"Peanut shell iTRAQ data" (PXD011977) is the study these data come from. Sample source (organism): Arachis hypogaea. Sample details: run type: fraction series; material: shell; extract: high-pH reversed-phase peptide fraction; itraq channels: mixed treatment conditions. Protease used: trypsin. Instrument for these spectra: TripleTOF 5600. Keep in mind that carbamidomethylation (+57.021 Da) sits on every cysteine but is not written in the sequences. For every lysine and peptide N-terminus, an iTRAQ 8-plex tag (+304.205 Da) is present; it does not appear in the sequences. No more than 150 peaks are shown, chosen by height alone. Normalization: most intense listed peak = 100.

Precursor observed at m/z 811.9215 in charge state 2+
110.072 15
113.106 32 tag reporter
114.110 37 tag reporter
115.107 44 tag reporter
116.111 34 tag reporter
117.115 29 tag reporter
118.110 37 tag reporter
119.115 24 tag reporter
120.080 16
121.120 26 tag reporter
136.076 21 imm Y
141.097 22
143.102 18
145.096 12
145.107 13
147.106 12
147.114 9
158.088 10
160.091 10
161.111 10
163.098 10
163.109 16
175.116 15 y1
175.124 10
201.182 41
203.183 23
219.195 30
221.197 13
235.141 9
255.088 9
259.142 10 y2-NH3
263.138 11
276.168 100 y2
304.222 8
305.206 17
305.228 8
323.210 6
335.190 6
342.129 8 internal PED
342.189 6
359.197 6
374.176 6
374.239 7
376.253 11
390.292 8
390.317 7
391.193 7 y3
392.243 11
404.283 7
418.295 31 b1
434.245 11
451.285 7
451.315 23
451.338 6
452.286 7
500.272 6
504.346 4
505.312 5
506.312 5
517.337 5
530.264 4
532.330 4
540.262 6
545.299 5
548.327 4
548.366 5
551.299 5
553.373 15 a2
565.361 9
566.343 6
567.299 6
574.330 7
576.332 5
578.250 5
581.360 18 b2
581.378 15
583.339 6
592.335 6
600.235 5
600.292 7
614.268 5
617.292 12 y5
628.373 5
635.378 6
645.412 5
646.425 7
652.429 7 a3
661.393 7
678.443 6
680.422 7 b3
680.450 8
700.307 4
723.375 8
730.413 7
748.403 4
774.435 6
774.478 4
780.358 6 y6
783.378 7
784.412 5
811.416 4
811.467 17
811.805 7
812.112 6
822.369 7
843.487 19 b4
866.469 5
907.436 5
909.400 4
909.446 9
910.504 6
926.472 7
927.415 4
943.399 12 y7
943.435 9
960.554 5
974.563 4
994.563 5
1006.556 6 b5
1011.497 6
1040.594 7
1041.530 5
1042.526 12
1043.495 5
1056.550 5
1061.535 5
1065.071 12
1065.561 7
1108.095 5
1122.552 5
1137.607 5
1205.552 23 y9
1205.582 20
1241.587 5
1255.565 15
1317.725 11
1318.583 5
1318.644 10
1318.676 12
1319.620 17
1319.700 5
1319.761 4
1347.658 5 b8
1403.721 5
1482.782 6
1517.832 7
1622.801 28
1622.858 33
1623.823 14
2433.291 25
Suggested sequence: LYVYYPEDTR 0.99
Modified residues: only the fixed ones
Elemental formula: C69[13C]7H111N16[15N]O22
Share of listed intensity explained: 34%
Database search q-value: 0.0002